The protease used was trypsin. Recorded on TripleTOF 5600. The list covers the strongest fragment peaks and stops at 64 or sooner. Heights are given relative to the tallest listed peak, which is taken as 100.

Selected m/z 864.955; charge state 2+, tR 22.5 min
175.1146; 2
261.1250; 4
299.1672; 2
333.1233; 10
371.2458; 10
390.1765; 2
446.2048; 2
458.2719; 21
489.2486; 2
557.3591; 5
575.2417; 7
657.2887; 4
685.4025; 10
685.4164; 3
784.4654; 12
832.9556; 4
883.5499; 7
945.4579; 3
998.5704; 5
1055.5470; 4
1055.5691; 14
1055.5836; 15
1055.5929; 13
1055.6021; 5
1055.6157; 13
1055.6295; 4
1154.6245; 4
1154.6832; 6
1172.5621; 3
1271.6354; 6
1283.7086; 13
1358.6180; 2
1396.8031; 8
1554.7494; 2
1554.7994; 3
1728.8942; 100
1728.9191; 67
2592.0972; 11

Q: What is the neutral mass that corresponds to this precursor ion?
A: 1727.895 Da, from (m/z − 1.00728) × 2.

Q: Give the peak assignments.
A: y3 = 371.2458, y4 = 458.2719, y6 = 685.4025, y7 = 784.4654, y8 = 883.5499, y9 = 998.5704, y10 = 1055.5836, y12 = 1283.7086, y13 = 1396.8031, b3 = 333.1233, b4 = 446.2048, b5 = 575.2417, b11 = 1172.5621, b12 = 1271.6354, b15 = 1554.7994, b6-NH3 = 657.2887, p-CH4SO²⁺ = 832.9556, p = 1728.8942

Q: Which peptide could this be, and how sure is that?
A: GQM[+15.9949]LEVGDVVQVSPVR 0.99